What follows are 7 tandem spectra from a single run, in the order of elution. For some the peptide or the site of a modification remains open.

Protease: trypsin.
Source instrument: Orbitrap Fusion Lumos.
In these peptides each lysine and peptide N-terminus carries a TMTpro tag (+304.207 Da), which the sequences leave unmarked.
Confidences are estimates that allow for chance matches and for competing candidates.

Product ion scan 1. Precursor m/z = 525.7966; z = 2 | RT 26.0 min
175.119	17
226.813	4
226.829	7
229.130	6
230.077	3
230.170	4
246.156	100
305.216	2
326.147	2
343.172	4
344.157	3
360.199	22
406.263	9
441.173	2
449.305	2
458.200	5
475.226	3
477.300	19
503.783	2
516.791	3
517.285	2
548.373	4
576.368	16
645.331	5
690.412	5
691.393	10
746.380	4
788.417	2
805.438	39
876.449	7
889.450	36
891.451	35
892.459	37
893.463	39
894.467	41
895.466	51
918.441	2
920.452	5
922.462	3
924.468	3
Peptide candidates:
  TAVNN(+0.98)AR (75%)
  TAVN(+0.98)NAR (20%)
The doubt is over which residue is modified.
Identified fragments under the best match: 246.156 (y2), 805.438 (b5), 477.300 (b2), 175.119 (y1), 576.368 (b3), 406.263 (b1), 229.130 (y2-NH3), 690.412 (b4), 645.331 (y6), 458.200 (y4-NH3), 343.172 (y3-H2O), 548.373 (a3), 344.157 (y3-NH3), 230.077 (internal NN(+0.98)), 475.226 (y4), 516.791 (p-H2O(2+)), 517.285 (p-NH3(2+)), 449.305 (a2), 305.216 (cleaved tag), 788.417 (b5-NH3)

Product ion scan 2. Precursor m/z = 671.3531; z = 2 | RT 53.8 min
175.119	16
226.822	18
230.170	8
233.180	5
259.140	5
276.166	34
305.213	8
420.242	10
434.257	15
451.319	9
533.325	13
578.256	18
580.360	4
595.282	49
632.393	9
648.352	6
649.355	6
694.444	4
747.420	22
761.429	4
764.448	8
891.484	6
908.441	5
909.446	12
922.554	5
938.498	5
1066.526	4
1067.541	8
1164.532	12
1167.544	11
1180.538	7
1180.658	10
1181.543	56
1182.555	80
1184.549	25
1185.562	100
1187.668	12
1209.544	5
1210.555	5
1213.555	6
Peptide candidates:
  EVVDW(+3.99)ETR (90%)
Identified fragments: 595.282 (y4), 276.166 (y2), 747.420 (b4), 578.256 (y4-NH3), 175.119 (y1), 434.257 (b1), 533.325 (b2), 632.393 (b3), 305.213 (cleaved tag), 908.441 (y7), 259.140 (y2-NH3), 1066.526 (b6)

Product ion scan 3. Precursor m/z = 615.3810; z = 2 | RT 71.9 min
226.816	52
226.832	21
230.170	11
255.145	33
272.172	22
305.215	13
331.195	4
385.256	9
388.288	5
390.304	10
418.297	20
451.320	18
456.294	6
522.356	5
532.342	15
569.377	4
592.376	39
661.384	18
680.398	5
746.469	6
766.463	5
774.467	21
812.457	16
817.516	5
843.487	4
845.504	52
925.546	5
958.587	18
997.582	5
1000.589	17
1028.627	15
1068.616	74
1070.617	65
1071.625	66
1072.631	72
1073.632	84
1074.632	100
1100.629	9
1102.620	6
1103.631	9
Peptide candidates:
  LNT(+27.99)LALPR (90%)
Identified fragments: 845.504 (b5), 255.145 (y2-NH3), 272.172 (y2), 774.467 (b4), 418.297 (b1), 958.587 (b6), 661.384 (b3), 812.457 (y7), 532.342 (b2), 305.215 (cleaved tag), 390.304 (a1), 385.256 (y3), 746.469 (a4), 456.294 (y4), 569.377 (y5)

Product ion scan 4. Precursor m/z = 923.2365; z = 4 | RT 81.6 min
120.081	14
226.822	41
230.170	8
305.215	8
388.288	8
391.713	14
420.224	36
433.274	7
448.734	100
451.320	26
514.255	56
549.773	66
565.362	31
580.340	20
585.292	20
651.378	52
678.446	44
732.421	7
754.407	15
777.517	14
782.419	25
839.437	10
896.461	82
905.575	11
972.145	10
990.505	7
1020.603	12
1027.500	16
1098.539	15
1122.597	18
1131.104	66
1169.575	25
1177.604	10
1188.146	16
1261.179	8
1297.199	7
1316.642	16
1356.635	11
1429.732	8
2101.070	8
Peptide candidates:
  GAFAMGGMAAFIPSKDEEHNN(+0.98)QVLNK (95%)
Identified fragments: 896.461 (b7), 1131.104 (y14(2+)), 651.378 (b4), 678.446 (y3), 565.362 (y2), 451.320 (y1), 782.419 (b5), 1169.575 (b10), 580.340 (b3), 1122.597 (y14-NH3(2+)), 1027.500 (b8), 1316.642 (b11), 1098.539 (b9), 754.407 (y14(3+)), 777.517 (y4), 120.081 (immonium F), 1020.603 (y6), 905.575 (y5), 839.437 (b6), 305.215 (cleaved tag), 1429.732 (b12), 1261.179 (y16(2+)), 732.421 (internal PSKD), 433.274 (b2), 990.505 (internal PSKDEE)

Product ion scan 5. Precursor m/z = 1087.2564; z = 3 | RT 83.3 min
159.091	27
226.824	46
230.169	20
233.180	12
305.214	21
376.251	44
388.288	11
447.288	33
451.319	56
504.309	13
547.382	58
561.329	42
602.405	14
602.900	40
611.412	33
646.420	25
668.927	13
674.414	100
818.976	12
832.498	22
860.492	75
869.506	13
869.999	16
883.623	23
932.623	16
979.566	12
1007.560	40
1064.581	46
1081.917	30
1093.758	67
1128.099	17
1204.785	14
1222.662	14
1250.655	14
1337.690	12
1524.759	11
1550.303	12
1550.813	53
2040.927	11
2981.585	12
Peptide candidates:
  AARMIQETEADTKEHAESEAK with an M+2 precursor (45%)
Identified fragments: 860.492 (y10-H2O(2+)), 451.319 (y1), 376.251 (b1), 447.288 (b2), 305.214 (cleaved tag), 818.976 (y9(2+))

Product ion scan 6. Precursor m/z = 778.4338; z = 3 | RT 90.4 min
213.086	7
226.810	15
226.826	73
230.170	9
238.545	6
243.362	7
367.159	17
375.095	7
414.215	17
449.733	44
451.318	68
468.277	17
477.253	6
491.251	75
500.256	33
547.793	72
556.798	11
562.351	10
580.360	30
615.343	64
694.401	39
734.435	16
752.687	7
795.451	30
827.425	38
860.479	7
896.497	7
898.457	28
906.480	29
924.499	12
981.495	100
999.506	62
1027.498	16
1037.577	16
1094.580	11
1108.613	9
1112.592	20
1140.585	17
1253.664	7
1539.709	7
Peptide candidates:
  YFPDATILALT(+27.99)TNEK (90%)
Identified fragments: 981.495 (b6-H2O), 451.318 (y1), 615.343 (b2), 999.506 (b6), 694.401 (y3), 827.425 (b4), 795.451 (y4), 580.360 (y2), 906.480 (y5-H2O), 898.457 (b5), 1112.592 (b7), 468.277 (b1), 1037.577 (y6), 924.499 (y5), 1094.580 (b7-H2O), 562.351 (y2-H2O), 1108.613 (y7), 213.086 (internal PD)

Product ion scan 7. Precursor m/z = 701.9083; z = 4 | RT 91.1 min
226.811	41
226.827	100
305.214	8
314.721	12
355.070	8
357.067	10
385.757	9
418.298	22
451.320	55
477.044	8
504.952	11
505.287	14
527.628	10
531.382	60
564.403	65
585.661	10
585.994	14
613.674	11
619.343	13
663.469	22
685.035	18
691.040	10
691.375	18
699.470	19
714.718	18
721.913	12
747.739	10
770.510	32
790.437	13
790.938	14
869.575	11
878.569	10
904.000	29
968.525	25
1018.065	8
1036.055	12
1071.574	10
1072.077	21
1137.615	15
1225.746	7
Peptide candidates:
  LIPAAVEGGLHQIETASGAVLK and a sodium ion in place of a proton (+21.982 Da), position not fixed by the fragments (90%)
Identified fragments: 564.403 (y2), 531.382 (b2), 451.320 (y1), 770.510 (b5), 904.000 (y15(2+)), 968.525 (y16(2+)), 418.298 (b1), 663.469 (y3), 1072.077 (b19(2+) M+1), 699.470 (b4), 1137.615 (y20(2+)), 790.938 (y12(2+) M+1), 790.437 (y12(2+)), 721.913 (y11(2+)), 1036.055 (b18(2+)), 869.575 (b6), 878.569 (y6), 1071.574 (b19(2+)), 305.214 (cleaved tag), 1018.065 (y17(2+)), 1225.746 (b10)